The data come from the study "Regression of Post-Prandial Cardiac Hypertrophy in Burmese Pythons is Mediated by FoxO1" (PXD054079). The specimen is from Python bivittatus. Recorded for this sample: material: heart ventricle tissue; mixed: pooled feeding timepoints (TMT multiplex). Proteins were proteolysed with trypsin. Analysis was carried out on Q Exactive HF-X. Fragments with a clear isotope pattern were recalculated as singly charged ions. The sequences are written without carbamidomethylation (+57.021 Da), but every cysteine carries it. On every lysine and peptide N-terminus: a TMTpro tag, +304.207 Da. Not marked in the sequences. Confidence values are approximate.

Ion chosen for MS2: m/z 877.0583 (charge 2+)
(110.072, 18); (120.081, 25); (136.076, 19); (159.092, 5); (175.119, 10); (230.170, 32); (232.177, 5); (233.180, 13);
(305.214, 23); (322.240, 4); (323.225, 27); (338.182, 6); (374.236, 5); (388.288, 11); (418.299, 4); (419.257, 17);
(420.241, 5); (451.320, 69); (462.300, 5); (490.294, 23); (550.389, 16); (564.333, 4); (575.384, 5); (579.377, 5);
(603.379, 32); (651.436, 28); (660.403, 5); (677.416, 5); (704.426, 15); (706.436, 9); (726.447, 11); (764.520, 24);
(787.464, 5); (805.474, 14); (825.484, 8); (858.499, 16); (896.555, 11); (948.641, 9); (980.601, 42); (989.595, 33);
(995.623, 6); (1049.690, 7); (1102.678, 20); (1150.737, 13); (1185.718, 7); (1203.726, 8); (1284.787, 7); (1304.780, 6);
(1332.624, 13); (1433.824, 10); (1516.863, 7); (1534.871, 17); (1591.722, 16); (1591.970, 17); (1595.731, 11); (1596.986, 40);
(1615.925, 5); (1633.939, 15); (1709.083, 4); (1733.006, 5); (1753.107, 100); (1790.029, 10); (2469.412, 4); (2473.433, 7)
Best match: NAITTAILTVK, probability 0.99
Error: +0.8 ppm | Intensity explained: 51% | Backbone bonds with an ion: 9 of 10 | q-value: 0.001 | Source protein: Titin (TTN, A0A9F5I8Y1) | Neutral mass: 1752.102 Da | Stretches of unproven order: A6-I7
Peak labels: 1753.107 = p, 451.320 = y(1), 989.595 = b(7), 603.379 = b(3), 651.436 = y(3), 764.520 = y(4), 305.214 = intact tag, 490.294 = b(2), 1102.678 = b(8), 419.257 = b(1), 858.499 = b(6)-H2O, 550.389 = y(2), 704.426 = b(4), 805.474 = b(5), 1150.737 = y(8), 948.641 = y(6), 1203.726 = b(9), 1049.690 = y(7), 1284.787 = b(10)-H2O, 1185.718 = b(9)-H2O, 575.384 = a(3), 462.300 = a(2), 787.464 = b(5)-H2O